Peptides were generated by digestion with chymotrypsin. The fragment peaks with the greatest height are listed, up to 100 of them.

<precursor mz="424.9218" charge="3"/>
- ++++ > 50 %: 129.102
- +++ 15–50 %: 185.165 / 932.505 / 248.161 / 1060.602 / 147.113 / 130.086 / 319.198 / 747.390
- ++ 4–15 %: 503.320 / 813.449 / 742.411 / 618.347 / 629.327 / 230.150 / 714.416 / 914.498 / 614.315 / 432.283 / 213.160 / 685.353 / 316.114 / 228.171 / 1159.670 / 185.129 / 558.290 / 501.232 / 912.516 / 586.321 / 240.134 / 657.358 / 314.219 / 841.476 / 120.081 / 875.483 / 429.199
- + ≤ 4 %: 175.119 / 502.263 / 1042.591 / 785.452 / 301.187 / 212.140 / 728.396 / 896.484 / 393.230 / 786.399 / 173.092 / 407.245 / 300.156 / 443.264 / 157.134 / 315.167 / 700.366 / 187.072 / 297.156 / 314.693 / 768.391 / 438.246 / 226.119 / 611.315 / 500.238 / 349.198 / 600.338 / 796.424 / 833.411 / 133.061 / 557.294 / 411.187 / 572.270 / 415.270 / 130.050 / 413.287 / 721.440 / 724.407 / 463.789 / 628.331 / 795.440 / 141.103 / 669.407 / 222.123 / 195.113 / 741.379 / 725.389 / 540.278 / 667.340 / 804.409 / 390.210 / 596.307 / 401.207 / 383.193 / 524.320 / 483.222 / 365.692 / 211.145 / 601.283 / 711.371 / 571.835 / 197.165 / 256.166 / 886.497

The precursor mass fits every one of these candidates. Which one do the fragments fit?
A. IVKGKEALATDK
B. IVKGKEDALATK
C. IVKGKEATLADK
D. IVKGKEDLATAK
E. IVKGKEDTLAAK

IVKGKEDALATK, listed as B. Matching the b and y ions to the spectrum gives 9 for A, 14 for B, 9 for C, 11 for D and 10 for E.

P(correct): 0.99
Annotation: y1-18 129.10 | y1-17 130.09 | y1 147.11 | int AL-28 157.13 | int AT 173.09 | int AL 185.13 | a2 185.17 | int DA 187.07 | b2 213.16 | int VK 228.17 | y2-18 230.15 | y2 248.16 | int ALA 256.17 | int GKE-18 297.16 | int DAL 300.16 | y3-18 301.19 | int KGK 314.22 | int GKE 315.17 | int EDA 316.11 | y3 319.20 | int VKGK 413.29 | int EDAL 429.20 | y4 432.28 | y8(2+) 438.25 | int KGKE 443.26 | y5 503.32 | y6-18 600.34 | y6 618.35 | y7 747.39 | b8 841.48 | y8 875.48 | y9-18 914.50 | y9 932.51 | y10-18 1042.59 | y10 1060.60 | y11 1159.67